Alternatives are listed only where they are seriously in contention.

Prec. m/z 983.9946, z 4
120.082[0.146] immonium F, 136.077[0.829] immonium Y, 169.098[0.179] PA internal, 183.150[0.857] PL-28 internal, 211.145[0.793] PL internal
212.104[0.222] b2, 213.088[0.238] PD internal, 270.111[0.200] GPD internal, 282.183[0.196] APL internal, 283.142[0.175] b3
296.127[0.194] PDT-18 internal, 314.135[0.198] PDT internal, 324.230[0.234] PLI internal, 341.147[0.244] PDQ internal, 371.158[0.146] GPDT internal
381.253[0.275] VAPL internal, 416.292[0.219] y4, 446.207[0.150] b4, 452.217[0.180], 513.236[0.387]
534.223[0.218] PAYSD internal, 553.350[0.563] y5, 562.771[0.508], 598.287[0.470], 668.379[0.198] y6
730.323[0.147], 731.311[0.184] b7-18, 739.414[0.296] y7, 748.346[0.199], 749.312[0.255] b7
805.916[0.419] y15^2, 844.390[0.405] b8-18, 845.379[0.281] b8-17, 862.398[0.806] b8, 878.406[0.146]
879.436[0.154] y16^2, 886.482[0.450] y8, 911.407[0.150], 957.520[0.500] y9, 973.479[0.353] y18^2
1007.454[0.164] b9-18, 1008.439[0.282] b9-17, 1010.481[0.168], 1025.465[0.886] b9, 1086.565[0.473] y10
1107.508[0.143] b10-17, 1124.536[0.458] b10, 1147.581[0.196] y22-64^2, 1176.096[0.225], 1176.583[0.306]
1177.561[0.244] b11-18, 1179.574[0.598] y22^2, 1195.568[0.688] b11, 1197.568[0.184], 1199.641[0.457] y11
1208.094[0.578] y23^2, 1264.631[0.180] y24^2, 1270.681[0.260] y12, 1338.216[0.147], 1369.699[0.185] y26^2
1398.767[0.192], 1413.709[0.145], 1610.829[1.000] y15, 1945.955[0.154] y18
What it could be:
1. NPAYSDTLYVAPLIGPDTVSTM[Oxidation]PDQALEAFADHGIVK, very likely, 95%
PTMs: oxidation on M22 | Chemical formula: C176H270N42O58S | Precursor error: +7.7 ppm | Intensity explained: 83% | Observed mass: 3931.949 Da | Residues whose order the peaks leave open: N1-P2, S5-T7, P12-L13, P16-V19, S20-T21, P23-Q25, G34-K37

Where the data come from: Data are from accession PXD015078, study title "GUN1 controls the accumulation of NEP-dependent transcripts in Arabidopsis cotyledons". The sample material stems from Arabidopsis thaliana. Conditions of this sample: strain: Col-0; genotype: wild type; material: seedlings (cotyledons); treatment: lincomycin; time: 6 days after sowing; extract: soluble protein fraction. The proteins had been digested by trypsin. Source instrument: Q Exactive.